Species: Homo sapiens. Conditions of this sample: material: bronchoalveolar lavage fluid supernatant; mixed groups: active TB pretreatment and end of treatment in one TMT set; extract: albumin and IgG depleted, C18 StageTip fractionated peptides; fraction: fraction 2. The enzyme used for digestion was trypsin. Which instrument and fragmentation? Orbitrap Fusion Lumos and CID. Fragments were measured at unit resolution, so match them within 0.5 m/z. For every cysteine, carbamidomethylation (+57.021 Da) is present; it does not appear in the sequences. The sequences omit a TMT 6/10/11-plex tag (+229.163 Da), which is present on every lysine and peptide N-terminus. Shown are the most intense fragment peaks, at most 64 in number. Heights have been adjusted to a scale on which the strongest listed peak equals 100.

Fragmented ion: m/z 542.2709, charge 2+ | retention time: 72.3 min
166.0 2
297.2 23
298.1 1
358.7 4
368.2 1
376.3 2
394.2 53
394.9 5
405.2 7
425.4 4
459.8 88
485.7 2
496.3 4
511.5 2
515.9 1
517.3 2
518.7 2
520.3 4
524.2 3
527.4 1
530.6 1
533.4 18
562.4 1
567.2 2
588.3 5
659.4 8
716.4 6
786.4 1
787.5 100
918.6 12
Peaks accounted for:
166.0	y1 +F
297.2	y2 +M
368.2	y3 +A
425.4	y4 +G
496.3	y5 +A
517.3	b3 +GTE
588.3	b4 +A
659.4	b5 +A
716.4	b6 +G
787.5	b7 +A
918.6	b8 +M
533.4	p-H2O^2
Proposed peptide: GTEAAGAMF - very high
Formula: C44[13C]4H75N10[15N]O15S; Calculated mass: 1082.5269 Da; Explained intensity: 51%; Bond coverage: 6 of 8; Protein match: Alpha-1-antitrypsin (SERPINA1, P01009); Taxon: Homo sapiens; Observed mass: 1082.527 Da; Residues the ladder does not order: G1-E3